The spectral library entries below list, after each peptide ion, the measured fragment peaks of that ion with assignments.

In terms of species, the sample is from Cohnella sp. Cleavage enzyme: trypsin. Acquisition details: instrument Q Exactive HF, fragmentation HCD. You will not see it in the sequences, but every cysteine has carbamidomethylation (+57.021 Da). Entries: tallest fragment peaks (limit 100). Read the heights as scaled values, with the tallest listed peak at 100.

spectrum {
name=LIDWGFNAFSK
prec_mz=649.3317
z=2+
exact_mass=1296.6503
# peak_mz,height,ion
101.07,4,
102.06,8,
110.07,7,
112.11,3,
114.09,5,
120.08,20,immonium F
127.56,3,
129.10,12,y1-H2O
130.07,5,
130.09,7,y1-NH3
133.06,9,
134.99,5,
136.08,11,
144.10,5,
147.11,8,y1
159.09,11,immonium W
174.06,3,
175.12,12,
187.14,3,
188.82,3,
193.10,6,
197.13,3,
199.18,100,a2
202.08,23,
204.13,5,
216.72,9,
227.18,21,b2
229.12,4,ID internal
234.15,6,y2
249.12,4,
260.19,3,
261.16,8,
274.12,7,DW-CO internal
275.17,7,
275.93,3,
277.12,3,
302.12,4,DW internal
303.52,15,
315.17,3,
342.20,22,b3
354.18,4,
354.69,4,
379.21,10,
381.21,6,y3
388.25,5,
389.25,4,
390.18,3,GFNA internal
403.72,3,
452.25,7,y4
494.13,3,
500.29,3,
510.79,10,
516.29,7,
566.29,9,y5
618.74,3,
629.38,8,
639.84,3,
640.35,5,
640.84,8,
662.33,5,
683.38,4,
691.28,6,
713.37,5,
714.36,3,b6-H2O
742.47,5,
754.42,5,
770.38,34,y7
779.94,4,
791.39,7,
821.39,4,
838.36,3,
846.98,9,
855.53,4,
883.46,11,
956.45,17,
961.48,4,
984.50,14,
1003.55,3,
1008.46,4,
1053.46,4,
1054.47,4,
1071.49,58,y9
1144.48,3,
1184.59,4,
}
ID confidence: 99%

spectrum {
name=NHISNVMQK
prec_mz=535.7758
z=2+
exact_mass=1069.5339
# peak_mz,height,ion
101.07,15,immonium Q
102.06,5,
104.05,17,immonium M
110.07,29,immonium H
120.08,5,
128.07,3,
129.07,3,
129.10,40,y1-H2O
130.09,16,y1-NH3
134.99,3,
136.08,16,
138.07,3,
143.12,7,
147.11,28,y1
155.08,4,
160.04,3,
166.06,5,
169.10,3,
171.11,8,
175.12,12,
178.05,6,
189.12,3,
197.09,3,
201.12,3,IS internal
207.09,4,
210.03,4,
217.07,3,
224.12,10,a2
235.08,46,b2-NH3
235.11,4,
239.15,4,
240.14,9,
243.14,7,
250.12,4,
251.15,5,HI internal
252.08,4,
252.11,100,b2
254.15,4,
257.16,12,y2-H2O
258.15,21,y2-NH3
260.11,7,MQ internal
262.63,3,
275.17,14,y2
301.15,5,SNV internal
303.52,17,
347.18,4,b3-H2O
348.17,5,b3-NH3
357.68,3,
365.19,24,b3
399.21,3,
401.20,5,
406.22,17,y3
411.23,3,
413.20,5,
414.24,4,ISNV internal
423.19,5,
432.19,3,SNVM internal
435.21,4,
437.19,5,
452.23,4,b4
470.25,3,y8-NH3++
475.24,3,
478.75,21,y8++
483.75,7,
485.24,3,
497.25,3,
498.28,4,
505.27,3,
509.75,10,
517.26,6,
518.26,12,
518.75,26,
526.27,7,
526.77,9,prec-H2O++
527.26,45,prec-NH3++
548.26,4,b5-H2O
549.25,4,b5-NH3
550.77,3,
551.28,4,
566.27,8,b5
577.29,5,
619.31,9,
648.31,11,b6-NH3
661.34,7,
664.37,8,
665.34,29,b6
673.33,4,
689.35,6,
706.36,46,y6
714.36,3,
725.37,3,
732.39,4,
779.36,4,b7-NH3
796.38,8,b7
801.39,11,
819.44,48,y7
898.42,3,
899.43,7,
907.41,3,b8-NH3
924.45,3,b8
}
ID confidence: 99%

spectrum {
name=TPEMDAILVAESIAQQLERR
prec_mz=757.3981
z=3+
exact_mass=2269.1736
# peak_mz,height,ion
100.72,4,
101.07,5,immonium Q
102.06,15,immonium E
104.05,6,immonium M
115.05,4,
115.17,4,
120.08,8,
155.08,5,
157.06,4,
162.16,4,
171.11,41,a2
175.12,12,y1
195.11,6,
199.11,49,b2
202.08,59,
216.10,4,
227.10,34,PE internal
233.09,4,
237.54,3,
261.99,4,
270.15,6,
284.09,6,
284.13,5,
300.16,7,a3
303.52,49,
310.14,6,b3-H2O
315.17,19,
328.15,36,b3
330.15,4,
331.22,8,y2
383.23,7,
391.11,4,
419.16,4,
429.15,5,
431.20,7,a4
447.15,12,EMDA internal
459.19,9,b4
461.04,4,
473.17,9,PEMD internal
512.32,9,
544.21,5,PEMDA internal
551.31,5,
560.23,7,
574.22,12,b5
634.39,4,
645.26,5,b6
648.37,4,
650.85,13,y11++
657.30,5,
688.39,5,
694.38,5,
700.39,30,y12++
718.05,5,
723.72,79,y19+++
731.72,6,
748.41,5,y13-NH3++
751.40,22,prec-H2O+++
798.52,5,
805.72,5,
813.47,44,y14++
834.75,5,
840.43,8,
840.74,9,
841.43,12,
848.99,50,y15++
878.44,12,
906.50,100,y16++
954.52,8,
972.02,97,y17++
1023.63,22,
1027.54,16,y18-H2O++
1036.55,96,y18++
1085.06,12,y19++
1153.09,5,
}
ID confidence: 99%